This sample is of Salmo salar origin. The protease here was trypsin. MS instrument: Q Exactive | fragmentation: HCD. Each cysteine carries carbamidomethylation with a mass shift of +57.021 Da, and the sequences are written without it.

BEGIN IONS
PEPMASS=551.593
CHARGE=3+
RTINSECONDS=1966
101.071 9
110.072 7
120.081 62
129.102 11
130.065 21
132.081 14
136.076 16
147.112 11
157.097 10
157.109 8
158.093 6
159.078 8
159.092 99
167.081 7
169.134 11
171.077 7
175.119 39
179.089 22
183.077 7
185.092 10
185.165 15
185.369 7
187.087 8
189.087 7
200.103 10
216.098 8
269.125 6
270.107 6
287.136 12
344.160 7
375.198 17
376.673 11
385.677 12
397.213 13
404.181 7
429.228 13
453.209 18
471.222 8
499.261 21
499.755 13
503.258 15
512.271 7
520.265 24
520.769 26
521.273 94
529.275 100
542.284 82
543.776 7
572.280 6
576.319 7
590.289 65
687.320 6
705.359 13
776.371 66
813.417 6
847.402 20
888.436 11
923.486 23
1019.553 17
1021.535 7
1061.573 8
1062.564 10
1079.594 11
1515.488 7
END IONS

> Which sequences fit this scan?
QASPSFSTAWSQAER [0.99]

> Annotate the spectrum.
imm W: 159.092
y6: 776.371
y5: 590.289
imm F: 120.081
y1: 175.119
y7: 847.402
b5-H2O: 453.209
y3: 375.198
y4: 503.258
b3: 287.136
b2: 200.103
a1: 101.071
b5: 471.222
y1-H2O: 157.109
b2-NH3: 183.077
b3-NH3: 270.107
y1-NH3: 158.093
b3-H2O: 269.125
y5-H2O: 572.280

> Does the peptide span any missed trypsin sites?
No missed cleavages.

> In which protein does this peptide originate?
NAD(P)(+)--arginine ADP-ribosyltransferase (LOC106602776, A0A1S3RFN6), residues 65 to 79.

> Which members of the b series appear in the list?
b2, b3 and b5.